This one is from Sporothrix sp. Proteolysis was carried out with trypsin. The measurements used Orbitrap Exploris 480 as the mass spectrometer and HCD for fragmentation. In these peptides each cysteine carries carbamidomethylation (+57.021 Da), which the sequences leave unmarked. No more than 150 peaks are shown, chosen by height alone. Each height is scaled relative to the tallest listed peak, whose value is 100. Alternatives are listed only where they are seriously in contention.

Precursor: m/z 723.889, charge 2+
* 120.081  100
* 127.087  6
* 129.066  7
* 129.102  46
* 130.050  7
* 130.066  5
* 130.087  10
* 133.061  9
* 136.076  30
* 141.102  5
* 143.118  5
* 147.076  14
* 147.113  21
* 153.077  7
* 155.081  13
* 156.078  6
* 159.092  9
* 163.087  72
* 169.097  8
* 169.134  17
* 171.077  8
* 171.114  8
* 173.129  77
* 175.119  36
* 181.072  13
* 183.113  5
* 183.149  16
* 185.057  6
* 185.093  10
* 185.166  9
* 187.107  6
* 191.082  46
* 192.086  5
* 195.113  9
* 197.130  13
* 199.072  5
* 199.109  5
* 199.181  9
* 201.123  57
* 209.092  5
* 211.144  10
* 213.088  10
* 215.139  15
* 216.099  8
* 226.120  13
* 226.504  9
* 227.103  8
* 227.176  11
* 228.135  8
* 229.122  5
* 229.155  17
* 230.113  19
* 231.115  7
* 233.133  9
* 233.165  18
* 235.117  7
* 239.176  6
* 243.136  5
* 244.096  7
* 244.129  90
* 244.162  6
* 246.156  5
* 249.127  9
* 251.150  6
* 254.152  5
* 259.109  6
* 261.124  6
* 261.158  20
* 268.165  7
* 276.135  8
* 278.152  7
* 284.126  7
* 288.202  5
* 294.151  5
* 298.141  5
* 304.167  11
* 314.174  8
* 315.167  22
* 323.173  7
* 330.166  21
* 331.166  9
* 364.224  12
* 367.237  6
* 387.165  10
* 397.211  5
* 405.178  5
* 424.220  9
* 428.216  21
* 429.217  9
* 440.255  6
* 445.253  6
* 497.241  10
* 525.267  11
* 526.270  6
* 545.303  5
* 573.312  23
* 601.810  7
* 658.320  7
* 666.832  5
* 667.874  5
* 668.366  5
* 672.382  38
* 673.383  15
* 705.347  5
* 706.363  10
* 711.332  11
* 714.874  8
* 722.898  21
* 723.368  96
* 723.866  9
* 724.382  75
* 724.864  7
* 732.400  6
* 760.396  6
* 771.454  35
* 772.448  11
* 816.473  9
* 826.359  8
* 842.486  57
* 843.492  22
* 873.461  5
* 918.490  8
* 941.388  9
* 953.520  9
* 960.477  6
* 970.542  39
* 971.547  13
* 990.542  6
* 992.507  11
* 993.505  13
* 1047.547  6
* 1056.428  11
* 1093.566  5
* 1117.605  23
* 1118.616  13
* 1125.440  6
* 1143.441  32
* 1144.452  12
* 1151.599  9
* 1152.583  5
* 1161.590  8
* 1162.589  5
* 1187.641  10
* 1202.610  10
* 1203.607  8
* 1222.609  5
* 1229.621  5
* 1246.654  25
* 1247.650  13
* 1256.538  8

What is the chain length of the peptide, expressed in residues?
The peptide is 13 residues long.

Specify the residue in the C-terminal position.
Arginine (R).

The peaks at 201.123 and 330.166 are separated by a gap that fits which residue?
Subtraction gives 129.043, which matches the residue mass of glutamate (E) (129.043).

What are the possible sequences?
1. TVEFQAVVQQAAR, 99%

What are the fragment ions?
120.081: imm. F, 173.129: a2, 842.486: y8, 201.123: b2, 970.542: y9, 672.382: y6, 175.119: y1, 771.454: y7, 1246.654: y11, 1117.605: y10, 573.312: y5, 843.492: y8 13C, 330.166: b3, 673.383: y6 13C, 1247.650: y11 13C, 1118.616: y10 13C, 971.547: y9 13C, 387.165: EFQ-H2O internal, 953.520: y9-NH3, 658.320: b6-H2O, 445.253: y4, 1229.621: y11-NH3, 183.113: b2-H2O, 405.178: EFQ internal, 246.156: y2

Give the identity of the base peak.
Peak m/z 120.081 -> imm. F: the immonium ion of phenylalanine.